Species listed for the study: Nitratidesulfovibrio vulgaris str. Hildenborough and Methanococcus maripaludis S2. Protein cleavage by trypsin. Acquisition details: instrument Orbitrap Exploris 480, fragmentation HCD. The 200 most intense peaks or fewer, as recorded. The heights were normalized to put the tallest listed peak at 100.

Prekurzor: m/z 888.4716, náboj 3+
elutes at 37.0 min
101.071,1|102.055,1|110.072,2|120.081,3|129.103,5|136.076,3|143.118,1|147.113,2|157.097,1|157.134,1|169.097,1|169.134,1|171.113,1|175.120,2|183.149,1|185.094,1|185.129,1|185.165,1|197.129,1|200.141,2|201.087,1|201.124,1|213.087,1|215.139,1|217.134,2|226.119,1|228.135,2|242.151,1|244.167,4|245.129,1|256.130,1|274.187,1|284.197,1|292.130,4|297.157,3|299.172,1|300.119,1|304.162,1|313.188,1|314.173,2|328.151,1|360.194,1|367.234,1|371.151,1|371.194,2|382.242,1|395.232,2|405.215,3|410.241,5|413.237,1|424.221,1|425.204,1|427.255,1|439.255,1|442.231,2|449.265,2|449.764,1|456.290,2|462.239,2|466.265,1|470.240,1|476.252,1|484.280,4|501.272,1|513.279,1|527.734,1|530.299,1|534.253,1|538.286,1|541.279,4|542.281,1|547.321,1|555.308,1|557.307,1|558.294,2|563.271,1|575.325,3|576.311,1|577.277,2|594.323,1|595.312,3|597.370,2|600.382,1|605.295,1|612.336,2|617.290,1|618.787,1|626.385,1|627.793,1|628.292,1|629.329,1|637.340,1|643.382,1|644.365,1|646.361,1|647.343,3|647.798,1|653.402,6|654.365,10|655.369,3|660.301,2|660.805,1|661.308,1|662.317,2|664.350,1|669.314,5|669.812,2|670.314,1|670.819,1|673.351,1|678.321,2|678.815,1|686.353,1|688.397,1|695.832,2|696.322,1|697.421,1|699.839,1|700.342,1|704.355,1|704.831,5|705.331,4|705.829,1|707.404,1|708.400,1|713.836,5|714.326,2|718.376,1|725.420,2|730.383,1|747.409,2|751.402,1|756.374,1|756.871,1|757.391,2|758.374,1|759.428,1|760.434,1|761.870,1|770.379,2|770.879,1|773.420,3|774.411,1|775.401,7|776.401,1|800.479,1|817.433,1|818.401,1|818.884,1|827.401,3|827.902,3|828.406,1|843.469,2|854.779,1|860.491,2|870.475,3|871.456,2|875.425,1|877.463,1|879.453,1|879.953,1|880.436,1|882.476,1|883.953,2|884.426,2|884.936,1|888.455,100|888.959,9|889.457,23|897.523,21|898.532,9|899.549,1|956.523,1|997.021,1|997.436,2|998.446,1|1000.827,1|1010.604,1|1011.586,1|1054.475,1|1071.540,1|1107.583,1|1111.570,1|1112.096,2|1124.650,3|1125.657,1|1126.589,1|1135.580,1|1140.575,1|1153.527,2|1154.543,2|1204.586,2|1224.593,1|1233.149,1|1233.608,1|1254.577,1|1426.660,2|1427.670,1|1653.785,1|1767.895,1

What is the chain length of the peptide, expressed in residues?
It contains 25 residues.

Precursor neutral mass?
2662.393 Da; that is (m/z − 1.00728) times 3.

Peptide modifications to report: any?
No modifications to list.

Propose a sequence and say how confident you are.
SPDAFNEHVGVTTAINIPFPQAIPK - confident, 99%

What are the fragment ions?
* 147.113 = y(1)
* 244.167 = y(2)
* 653.402 = y(6)
* 800.479 = y(7)
* 897.523 = y(8)
* 449.265 = y(8)²⁺
* 1010.604 = y(9)
* 1124.650 = y(10)
* 185.094 = b(2)
* 300.119 = b(3)
* 371.151 = b(4)
* 997.436 = b(9)
* 1054.475 = b(10)
* 527.734 = b(10)²⁺
* 1153.527 = b(11)
* 577.277 = b(11)²⁺
* 1254.577 = b(12)
* 627.793 = b(12)²⁺
* 678.321 = b(13)²⁺
* 1426.660 = b(14)
* 713.836 = b(14)²⁺
* 770.379 = b(15)²⁺
* 1653.785 = b(16)
* 827.401 = b(16)²⁺
* 883.953 = b(17)²⁺
* 129.103 = y(1)-H2O
* 747.409 = y(14)-NH3²⁺
* 618.787 = b(12)-H2O²⁺
* 669.314 = b(13)-H2O²⁺
* 704.831 = b(14)-H2O²⁺
* 761.870 = b(15)-NH3²⁺
* 818.401 = b(16)-H2O²⁺
* 818.884 = b(16)-NH3²⁺
* 875.425 = b(17)-NH3²⁺
* 157.097 = a(2)
* 882.476 = precursor-H2O³⁺
* 297.157 = int. PQA
* 299.172 = int. AIN
* 313.188 = int. QAI
* 410.241 = int. PQAI
* 470.240 = int. PFPQ
* 541.279 = int. PFPQA
* 654.365 = int. PFPQAI
* 101.071 = Imm-Q
* 102.055 = Imm-E
* 110.072 = Imm-H
* 120.081 = Imm-F
* 449.764 = y(8)²⁺ iso1
* 542.281 = int. PFPQA iso1
* 628.292 = b(12)²⁺ iso1
* 655.369 = int. PFPQAI iso1
* 669.812 = b(13)-H2O²⁺ iso1
* 670.314 = b(13)-H2O²⁺ iso2
* 670.819 = b(13)-H2O²⁺ iso3
* 705.331 = b(14)-H2O²⁺ iso1
* 705.829 = b(14)-H2O²⁺ iso2
* 770.879 = b(15)²⁺ iso1
* 827.902 = b(16)²⁺ iso1
* 828.406 = b(16)²⁺ iso2
* 898.532 = y(8) iso1
* 998.446 = b(9) iso1
* 1125.657 = y(10) iso1
* 1427.670 = b(14) iso1

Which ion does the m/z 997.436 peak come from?
At m/z 997.436: b(9), corresponding to the first 9 residues (SPDAFNEHV), charge 1+.

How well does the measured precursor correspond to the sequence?
Referenced to the computed m/z of 888.4658, the error is +6.6 ppm.

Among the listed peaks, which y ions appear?
y1, y2, y6, y7, y8, y9 and y10.